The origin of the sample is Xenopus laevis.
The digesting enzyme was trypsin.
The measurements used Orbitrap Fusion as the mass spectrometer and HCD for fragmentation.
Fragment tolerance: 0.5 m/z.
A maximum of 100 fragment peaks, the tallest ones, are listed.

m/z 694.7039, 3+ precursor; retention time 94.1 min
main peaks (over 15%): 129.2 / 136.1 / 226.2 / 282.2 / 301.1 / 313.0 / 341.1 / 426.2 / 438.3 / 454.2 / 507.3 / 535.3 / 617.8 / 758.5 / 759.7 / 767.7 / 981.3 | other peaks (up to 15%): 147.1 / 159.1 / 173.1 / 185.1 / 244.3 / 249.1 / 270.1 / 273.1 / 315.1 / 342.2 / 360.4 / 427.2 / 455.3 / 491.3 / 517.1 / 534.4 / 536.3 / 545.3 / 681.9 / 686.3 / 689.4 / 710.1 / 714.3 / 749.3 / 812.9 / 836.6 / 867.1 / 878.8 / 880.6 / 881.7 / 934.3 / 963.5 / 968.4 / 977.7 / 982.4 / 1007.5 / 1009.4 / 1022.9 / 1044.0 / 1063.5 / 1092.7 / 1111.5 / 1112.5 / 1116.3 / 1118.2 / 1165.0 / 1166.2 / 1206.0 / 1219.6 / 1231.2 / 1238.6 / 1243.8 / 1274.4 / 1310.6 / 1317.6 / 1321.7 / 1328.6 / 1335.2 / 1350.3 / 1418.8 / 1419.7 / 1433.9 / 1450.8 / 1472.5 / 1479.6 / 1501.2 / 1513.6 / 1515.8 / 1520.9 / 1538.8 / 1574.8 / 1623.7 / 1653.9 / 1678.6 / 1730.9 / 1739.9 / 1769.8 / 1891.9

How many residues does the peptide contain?
20 residues long.

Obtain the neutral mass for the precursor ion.
2081.090 Da = 3 × (m/z − 1.00728).

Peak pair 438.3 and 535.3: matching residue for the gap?
Gap of 97.0 observed, consistent with residue mass 97.1 for proline (P).

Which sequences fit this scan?
[Gln->pyro-Glu]-QTGAILPPSPQMEITPPPPK, probability 99%

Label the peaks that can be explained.
y(1)-H2O 129.2 | y(1) 147.1 | a(2) 185.1 | y(2)-H2O 226.2 | y(2) 244.3 | b(3) 270.1 | b(4) or y(3) 341.1 | a(5) 426.2 | y(4) 438.3 | b(5) 454.2 | y(5) 535.3 | y(5) M+1 536.3 | y(11)^2 617.8 | y(13)^2 710.1 | y(14)^2 758.5 | b(19)^2 968.4 | y(9) 1009.4 | y(12) 1321.7 | y(13) 1418.8 | y(13) M+1 1419.7 | y(14) 1515.8

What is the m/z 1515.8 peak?
That's y(14) at m/z 1515.8, in other words the last 14 residues (PPSPQMEITPPPPK), charge 1+.

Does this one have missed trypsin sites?
Zero.

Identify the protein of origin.
Dihydrolipoamide acetyltransferase component of pyruvate dehydrogenase complex (dbt.L, Q642P5), residues 213 to 232 (not unique: other genes encoding it, 1).